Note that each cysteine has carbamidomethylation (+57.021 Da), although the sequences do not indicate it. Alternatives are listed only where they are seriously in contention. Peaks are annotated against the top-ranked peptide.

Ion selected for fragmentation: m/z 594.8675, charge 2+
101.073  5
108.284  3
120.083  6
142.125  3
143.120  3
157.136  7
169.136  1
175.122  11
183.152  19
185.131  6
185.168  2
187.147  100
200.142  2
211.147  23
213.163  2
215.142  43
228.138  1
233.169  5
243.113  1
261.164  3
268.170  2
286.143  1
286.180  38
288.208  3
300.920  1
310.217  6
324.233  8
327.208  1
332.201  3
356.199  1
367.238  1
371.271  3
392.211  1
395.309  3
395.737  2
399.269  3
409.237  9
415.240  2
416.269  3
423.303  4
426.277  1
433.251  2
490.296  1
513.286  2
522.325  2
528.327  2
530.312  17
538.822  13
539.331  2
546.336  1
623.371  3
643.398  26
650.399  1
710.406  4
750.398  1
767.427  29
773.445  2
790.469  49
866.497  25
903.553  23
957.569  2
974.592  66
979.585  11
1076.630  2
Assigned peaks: y1 (175.12), y2 (288.21), y3 (416.27), y4 (530.31), y5 (643.40), y6 (790.47), y6^2 (395.74), y7 (903.55), y8 (974.59), b2 (215.14), b3 (286.18), b4 (399.27), b5 (546.34), y4-NH3 (513.29), y6-NH3 (773.45), y8-NH3 (957.57), b3-H2O (268.17), b5-H2O (528.33), a2 (187.15), a4 (371.27), int(IA-CO) (157.14), int(IA) (185.13), int(IN-CO) (200.14), int(IN) (228.14), int(LF-CO) (233.17), int(NQ) (243.11), int(LF) (261.16), int(ALF) (332.20), int(INQ) (356.20), Q immonium (101.07), F immonium (120.08)
Suggested sequence: TIALFINQIR
Posterior probability: 95%
Modified residues: none
Monoisotopic mass: 1187.7026 Da
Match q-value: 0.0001
Precursor neutral mass: 1187.720 Da

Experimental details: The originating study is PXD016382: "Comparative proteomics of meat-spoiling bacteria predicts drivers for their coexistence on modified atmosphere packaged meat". Protease used: trypsin. Instrument and fragmentation method: Q Exactive HF-X, HCD.